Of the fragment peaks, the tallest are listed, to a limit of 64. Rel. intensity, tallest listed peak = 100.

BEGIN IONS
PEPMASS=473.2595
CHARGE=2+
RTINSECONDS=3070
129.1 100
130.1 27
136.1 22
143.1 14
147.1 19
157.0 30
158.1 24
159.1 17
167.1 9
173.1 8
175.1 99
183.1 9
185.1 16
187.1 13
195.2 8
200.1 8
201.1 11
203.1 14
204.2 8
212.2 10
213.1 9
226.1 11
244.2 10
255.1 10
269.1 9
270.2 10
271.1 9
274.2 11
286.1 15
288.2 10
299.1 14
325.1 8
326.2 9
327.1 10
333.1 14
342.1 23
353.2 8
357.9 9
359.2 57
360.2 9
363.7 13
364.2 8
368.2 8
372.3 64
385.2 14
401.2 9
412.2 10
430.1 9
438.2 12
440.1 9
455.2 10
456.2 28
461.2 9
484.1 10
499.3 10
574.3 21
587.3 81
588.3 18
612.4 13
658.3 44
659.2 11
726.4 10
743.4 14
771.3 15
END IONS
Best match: DSREGIIR
Estimated confidence: 40%
Next best: AMRMPALR - 35%; other - 25%
More than one peptide fits the precursor and some of the fragments.
Peak identities, assuming the first:
- y2, 288.2
- y3, 401.2
- y5, 587.3
- y6, 743.4
- y6 2+, 372.3
- b2, 203.1
- b3, 359.2
- b6, 658.3
- b7, 771.3
- y1-H2O, 157.0
- y2-H2O, 270.2
- b2-H2O, 185.1
- b3-NH3, 342.1
- y1 or a2, 175.1
- b3 isotope, 360.2
- y5 isotope, 588.3
- b6 isotope, 659.2

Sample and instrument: Organism(s): Escherichia coli. Sample conditions: material: cells. Proteolytic enzyme: trypsin. Instrument for these spectra: Orbitrap Fusion Lumos. Fragment m/z values are accurate only to about 0.5.